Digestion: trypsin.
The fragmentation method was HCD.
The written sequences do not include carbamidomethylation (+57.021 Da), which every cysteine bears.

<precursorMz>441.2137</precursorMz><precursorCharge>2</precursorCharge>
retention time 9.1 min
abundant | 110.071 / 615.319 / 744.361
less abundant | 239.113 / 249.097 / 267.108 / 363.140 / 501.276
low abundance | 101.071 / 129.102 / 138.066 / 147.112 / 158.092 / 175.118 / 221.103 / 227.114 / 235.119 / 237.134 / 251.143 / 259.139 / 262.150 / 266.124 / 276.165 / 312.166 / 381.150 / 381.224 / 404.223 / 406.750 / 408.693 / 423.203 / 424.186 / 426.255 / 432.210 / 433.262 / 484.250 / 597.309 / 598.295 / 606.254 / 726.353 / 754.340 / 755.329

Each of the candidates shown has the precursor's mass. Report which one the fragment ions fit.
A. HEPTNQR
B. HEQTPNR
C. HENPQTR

C, which is HENPQTR.

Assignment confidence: 99%
Peaks accounted for:
175.118 → y1
276.165 → y2
404.223 → y3
501.276 → y4
251.143 → y4++
615.319 → y5
744.361 → y6
267.108 → b2
381.150 → b3
158.092 → y1-NH3
259.139 → y2-NH3
484.250 → y4-NH3
597.309 → y5-H2O
598.295 → y5-NH3
726.353 → y6-H2O
249.097 → b2-H2O
363.140 → b3-H2O
239.113 → a2
432.210 → prec-H2O++
101.071 → Imm-Q
110.071 → Imm-H